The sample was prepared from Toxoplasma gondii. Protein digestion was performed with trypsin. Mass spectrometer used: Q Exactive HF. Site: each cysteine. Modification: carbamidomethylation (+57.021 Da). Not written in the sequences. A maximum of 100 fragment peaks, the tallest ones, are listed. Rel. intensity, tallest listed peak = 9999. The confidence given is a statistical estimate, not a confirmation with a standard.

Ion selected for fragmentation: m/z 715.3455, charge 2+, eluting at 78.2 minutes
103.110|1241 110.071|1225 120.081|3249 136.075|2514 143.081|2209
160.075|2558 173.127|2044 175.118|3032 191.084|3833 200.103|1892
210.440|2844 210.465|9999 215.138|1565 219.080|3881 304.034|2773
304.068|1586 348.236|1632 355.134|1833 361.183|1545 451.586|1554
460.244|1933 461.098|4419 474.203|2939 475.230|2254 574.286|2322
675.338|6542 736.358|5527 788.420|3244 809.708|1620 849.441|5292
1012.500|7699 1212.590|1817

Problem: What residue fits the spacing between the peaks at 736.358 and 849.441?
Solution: Measured gap 113.083 versus residue mass 113.084: a match to leucine or isoleucine (L/I).

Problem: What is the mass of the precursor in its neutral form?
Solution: The neutral mass is 1428.676 Da, from (m/z − 1.00728) × 2.

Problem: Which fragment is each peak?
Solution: 175.118 (y1), 361.183 (y3), 460.244 (y4), 736.358 (y6), 849.441 (y7), 1012.500 (y8), 219.080 (b2), 191.084 (a2), 120.081 (immonium F), 136.075 (immonium Y)

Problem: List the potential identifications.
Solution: SMAQYIEFVADR
Chance of being right: 99%

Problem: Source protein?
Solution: Ribonucleoside-diphosphate reductase small subunit (TGME49_207060, A0A125YW11), residues 321 to 332.

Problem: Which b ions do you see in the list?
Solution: b2.

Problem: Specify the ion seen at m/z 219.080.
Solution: That's b2 at m/z 219.080, in other words the first 2 residues (SM), charge 1+.

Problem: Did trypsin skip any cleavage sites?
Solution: No.